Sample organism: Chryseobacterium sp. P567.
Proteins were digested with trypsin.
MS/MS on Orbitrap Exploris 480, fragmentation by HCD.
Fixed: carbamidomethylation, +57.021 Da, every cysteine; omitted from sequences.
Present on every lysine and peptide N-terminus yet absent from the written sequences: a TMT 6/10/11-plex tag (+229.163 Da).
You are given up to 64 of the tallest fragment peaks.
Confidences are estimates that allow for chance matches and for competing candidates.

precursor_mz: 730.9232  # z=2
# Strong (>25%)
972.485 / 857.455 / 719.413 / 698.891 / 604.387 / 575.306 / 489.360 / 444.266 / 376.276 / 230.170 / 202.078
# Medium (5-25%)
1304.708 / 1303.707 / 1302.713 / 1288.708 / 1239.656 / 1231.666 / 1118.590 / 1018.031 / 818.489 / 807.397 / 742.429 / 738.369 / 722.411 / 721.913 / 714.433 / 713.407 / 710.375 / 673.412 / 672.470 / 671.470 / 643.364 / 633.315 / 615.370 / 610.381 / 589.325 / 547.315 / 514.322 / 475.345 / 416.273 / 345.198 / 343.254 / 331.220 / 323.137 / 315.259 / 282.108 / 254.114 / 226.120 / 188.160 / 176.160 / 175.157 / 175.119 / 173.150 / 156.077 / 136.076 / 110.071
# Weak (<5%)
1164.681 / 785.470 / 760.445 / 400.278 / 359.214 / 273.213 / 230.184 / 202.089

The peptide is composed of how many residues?
Number of residues: 9.

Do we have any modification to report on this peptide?
Yes. Reportable: deamidation on N6.

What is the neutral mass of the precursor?
Computed: 1459.832 Da. Method: (m/z − 1.00728) × 2.

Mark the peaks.
376.276 is y(1)+ +K, 489.360 is y(2)+ +L, 604.387 is y(3)+ +D, 719.413 is y(4)+ +N(deam), 818.489 is y(5)+ +V, 1118.590 is y(8)+ +GNE, 343.254 is b(1)+ +I, 400.278 is b(2)+ +G, 514.322 is b(3)+ +N, 643.364 is b(4)+ +E, 742.429 is b(5)+ +V, 857.455 is b(6)+ +N(deam), 972.485 is b(7)+ +D, 315.259 is a(1)+, 615.370 is a(4)+, 714.433 is a(5)+, 721.913 is precursor-H2O++, 722.411 is precursor-NH3++, 230.170 is whole tag

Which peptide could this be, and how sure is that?
IGNEVN(deam)DLK
Certainty: high, 99%